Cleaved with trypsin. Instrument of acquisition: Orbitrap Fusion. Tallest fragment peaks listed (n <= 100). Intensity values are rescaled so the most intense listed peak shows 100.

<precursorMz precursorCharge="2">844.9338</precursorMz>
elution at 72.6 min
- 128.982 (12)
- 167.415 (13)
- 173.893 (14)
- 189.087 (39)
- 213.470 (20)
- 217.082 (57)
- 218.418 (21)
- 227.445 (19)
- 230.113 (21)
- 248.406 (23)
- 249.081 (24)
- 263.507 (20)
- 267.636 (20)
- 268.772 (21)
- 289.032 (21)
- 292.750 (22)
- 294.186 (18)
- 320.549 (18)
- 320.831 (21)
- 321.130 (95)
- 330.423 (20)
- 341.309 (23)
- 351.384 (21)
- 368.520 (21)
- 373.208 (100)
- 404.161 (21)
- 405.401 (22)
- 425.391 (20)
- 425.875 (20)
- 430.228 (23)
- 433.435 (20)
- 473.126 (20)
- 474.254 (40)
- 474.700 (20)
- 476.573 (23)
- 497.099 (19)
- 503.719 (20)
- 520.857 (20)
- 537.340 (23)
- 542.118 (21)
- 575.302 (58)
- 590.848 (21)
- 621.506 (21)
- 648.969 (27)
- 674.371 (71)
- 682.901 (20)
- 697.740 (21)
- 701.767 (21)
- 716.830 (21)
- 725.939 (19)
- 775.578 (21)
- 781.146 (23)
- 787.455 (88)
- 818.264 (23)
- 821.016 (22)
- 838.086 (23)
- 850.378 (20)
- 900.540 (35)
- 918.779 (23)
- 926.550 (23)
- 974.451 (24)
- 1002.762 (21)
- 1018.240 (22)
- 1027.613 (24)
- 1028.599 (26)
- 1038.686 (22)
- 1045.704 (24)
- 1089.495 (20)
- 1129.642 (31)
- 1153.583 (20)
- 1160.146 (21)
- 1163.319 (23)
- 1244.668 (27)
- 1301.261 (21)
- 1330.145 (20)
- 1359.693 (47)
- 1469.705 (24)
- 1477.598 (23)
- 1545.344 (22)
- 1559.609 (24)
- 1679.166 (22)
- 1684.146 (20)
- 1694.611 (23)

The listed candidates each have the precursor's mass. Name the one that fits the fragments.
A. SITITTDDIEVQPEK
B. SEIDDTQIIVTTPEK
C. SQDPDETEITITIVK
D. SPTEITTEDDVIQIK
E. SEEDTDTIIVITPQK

Candidate B: SEIDDTQIIVTTPEK. Looking at matched b and y ions, we get 1 for A, 11 for B, 0 for C, 1 for D and 1 for E.

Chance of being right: 0.99
Fragment matches:
- 189.087: a_2
- 217.082: b_2
- 373.208: y_3
- 474.254: y_4
- 575.302: y_5
- 674.371: y_6
- 787.455: y_7
- 900.540: y_8
- 1028.599: y_9
- 1129.642: y_10
- 1244.668: y_11
- 1359.693: y_12